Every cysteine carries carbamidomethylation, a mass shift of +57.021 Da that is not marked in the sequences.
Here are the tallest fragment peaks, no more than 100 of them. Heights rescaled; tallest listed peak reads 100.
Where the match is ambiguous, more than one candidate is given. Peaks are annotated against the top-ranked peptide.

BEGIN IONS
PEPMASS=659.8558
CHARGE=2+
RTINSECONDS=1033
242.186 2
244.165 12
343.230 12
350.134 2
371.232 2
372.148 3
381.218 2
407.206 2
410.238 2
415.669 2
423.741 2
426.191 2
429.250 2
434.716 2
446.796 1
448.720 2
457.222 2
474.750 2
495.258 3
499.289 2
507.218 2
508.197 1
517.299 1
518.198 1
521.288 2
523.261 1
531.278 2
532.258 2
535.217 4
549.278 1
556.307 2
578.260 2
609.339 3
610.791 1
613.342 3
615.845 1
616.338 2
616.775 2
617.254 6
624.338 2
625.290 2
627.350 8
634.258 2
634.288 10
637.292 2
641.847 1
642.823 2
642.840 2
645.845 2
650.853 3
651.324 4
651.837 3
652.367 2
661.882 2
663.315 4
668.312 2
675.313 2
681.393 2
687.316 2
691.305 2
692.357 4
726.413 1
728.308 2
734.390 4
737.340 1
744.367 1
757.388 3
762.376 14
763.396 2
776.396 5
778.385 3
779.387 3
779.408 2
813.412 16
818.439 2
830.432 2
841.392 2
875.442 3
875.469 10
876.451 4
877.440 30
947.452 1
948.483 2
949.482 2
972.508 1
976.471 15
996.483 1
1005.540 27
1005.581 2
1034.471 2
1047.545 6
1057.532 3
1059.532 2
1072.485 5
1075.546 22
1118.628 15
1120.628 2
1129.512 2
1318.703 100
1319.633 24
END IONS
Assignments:
* 244.165 = y(2)
* 343.230 = y(3)
* 692.357 = y(6)
* 877.440 = y(8)
* 1005.540 = y(9)
* 1118.628 = y(10)
* 624.338 = y(11)^2
* 499.289 = b(5)
* 627.350 = b(6)
* 813.412 = b(8)
* 407.206 = b(8)^2
* 976.471 = b(9)
* 1075.546 = b(10)
* 609.339 = b(6)-H2O
* 1057.532 = b(10)-H2O
* 948.483 = a(9)
* 1047.545 = a(10)
* 650.853 = p-H2O^2
* 1318.703 = p
* 350.134 = int EGY
* 371.232 = int ELK
* 949.482 = a(9) iso1
Hits:
#1 AELKGQEGYVPK - 99%
Mods: none
Chemical formula: C59H95N15O19
Precursor error: +3.2 ppm
Cleavages seen: 9 of 11

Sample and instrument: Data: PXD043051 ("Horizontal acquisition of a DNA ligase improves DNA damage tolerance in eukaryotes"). The material is from Adineta vaga. Peptides were generated by digestion with trypsin. What were the spectra measured on? timsTOF Pro.